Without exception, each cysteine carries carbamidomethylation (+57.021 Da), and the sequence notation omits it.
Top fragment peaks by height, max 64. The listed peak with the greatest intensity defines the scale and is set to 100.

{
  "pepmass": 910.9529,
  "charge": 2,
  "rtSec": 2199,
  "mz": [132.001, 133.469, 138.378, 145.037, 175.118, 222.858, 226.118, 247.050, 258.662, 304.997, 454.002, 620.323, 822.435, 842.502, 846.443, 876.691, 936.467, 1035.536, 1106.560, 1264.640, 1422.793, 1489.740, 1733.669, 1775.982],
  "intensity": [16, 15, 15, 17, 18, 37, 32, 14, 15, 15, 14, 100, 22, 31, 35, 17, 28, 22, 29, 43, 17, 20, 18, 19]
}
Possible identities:
#1 LSMPQSAAVNTTPPHNR	0.99
Mods: none; Elemental formula: C76H125N25O25S; Monoisotopic mass: 1819.8999 Da; Mass error: -4.8 ppm; Share of listed intensity explained: 51%; Source protein: Ral GTPase-activating protein subunit beta (Ralgapb, Q8BQZ4); Protein positions: 368-384; Measured neutral mass: 1819.891 Da
Identified fragments: 175.118 [y1] | 226.118 [PQ internal] | 620.323 [y5] | 822.435 [y7] | 936.467 [y8] | 1035.536 [y9] | 1106.560 [y10] | 1264.640 [y12] | 1489.740 [y14]

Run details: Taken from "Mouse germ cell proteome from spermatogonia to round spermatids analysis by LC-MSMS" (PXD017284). The biological material was derived from Mus musculus. Sample conditions: material: male germ cells; fraction: fraction 4. Enzyme used for proteolysis: trypsin. Acquired on Q Exactive HF with HCD.